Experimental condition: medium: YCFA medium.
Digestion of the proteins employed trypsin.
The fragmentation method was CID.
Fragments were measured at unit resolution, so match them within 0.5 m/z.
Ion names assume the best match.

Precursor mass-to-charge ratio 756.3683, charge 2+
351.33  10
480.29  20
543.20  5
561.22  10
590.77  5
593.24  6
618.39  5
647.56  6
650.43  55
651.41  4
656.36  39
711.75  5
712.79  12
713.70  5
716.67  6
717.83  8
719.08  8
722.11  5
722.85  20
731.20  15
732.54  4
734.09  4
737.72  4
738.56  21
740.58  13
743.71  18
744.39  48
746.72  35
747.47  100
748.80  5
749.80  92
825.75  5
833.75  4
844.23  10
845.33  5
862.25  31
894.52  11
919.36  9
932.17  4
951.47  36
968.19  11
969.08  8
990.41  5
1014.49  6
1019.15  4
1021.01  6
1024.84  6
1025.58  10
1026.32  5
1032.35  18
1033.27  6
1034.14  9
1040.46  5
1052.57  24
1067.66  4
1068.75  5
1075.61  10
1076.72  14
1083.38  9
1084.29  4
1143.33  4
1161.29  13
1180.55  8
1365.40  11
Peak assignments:
y3+	351.33
y4+	480.29
b5-H2O+	543.20
b5+	561.22
y11++	590.77
y5+	593.24
b6+	618.39
y6+	650.43
y6+ iso1	651.41
y12++	656.36
b7-H2O+	731.20
prec-H2O++	747.47
b8-H2O+	844.23
b8+	862.25
y8+	894.52
b9+	919.36
y9+	951.47
b10-H2O+	1014.49
b10+	1032.35
b10+ iso1	1033.27
y10+	1052.57
b11+	1161.29
y11+	1180.55
b13+	1365.40
Putative peptide: AEMQTGMLGIEGFK [99%]
Modifications: none | Molecular formula: C65H106N16O21S2 | Error: +4.0 ppm | Bonds covered: 10 of 13 | Protein: Lyzozyme M1 (1,4-beta-N-acetylmuramidase), GH25 family (SAMN02745229_03251, A0A1M6BYF4) | Neutral mass: 1510.722 Da | Residues whose order the peaks leave open: A1-E2, M7-L8, G12-F13